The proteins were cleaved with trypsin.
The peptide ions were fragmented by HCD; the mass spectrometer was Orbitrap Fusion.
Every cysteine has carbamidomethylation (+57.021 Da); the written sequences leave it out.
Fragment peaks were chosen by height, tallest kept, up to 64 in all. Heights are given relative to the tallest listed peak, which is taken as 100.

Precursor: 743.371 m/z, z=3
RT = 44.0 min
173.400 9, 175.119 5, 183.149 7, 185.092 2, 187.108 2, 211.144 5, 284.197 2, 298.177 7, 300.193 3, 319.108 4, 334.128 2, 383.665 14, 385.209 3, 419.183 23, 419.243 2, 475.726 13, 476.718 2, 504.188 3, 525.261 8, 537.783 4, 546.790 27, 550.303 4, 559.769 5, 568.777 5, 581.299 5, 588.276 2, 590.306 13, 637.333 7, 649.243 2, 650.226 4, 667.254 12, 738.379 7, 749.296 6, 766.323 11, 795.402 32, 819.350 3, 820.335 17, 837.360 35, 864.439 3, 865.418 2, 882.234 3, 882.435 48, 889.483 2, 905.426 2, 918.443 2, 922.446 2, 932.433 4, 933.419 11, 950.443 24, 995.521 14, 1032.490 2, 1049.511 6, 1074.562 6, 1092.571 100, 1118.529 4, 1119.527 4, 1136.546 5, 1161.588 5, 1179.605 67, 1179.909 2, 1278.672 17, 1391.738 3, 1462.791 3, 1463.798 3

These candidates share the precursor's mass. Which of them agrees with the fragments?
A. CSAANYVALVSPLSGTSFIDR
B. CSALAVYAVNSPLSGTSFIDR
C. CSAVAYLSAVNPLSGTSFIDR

The answer is A, CSAANYVALVSPLSGTSFIDR.

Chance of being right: 0.99
Assignments:
175.119  y1
183.149  int(PL-28)
185.092  int(SP)
187.108  int(VS)
211.144  int(PL)
284.197  int(VAL)
298.177  int(SPL)
300.193  int(LVS)
319.108  b3
385.209  int(SPLS)
504.188  b5
537.783  y10-18^2
546.790  y10^2
550.303  y4
581.299  y11-18^2
590.306  y11^2
637.333  y5
649.243  b6-18
650.226  b6-17
667.254  b6
738.379  y6
749.296  b7-17
766.323  b7
795.402  y7
819.350  b8-18
820.335  b8-17
837.360  b8
882.435  y8
922.446  a9
932.433  b9-18
933.419  b9-17
950.443  b9
995.521  y9
1032.490  b10-17
1049.511  b10
1074.562  y10-18
1092.571  y10
1118.529  b11-18
1119.527  b11-17
1136.546  b11
1161.588  y11-18
1179.605  y11
1278.672  y12
1462.791  y14
1463.798  y14+i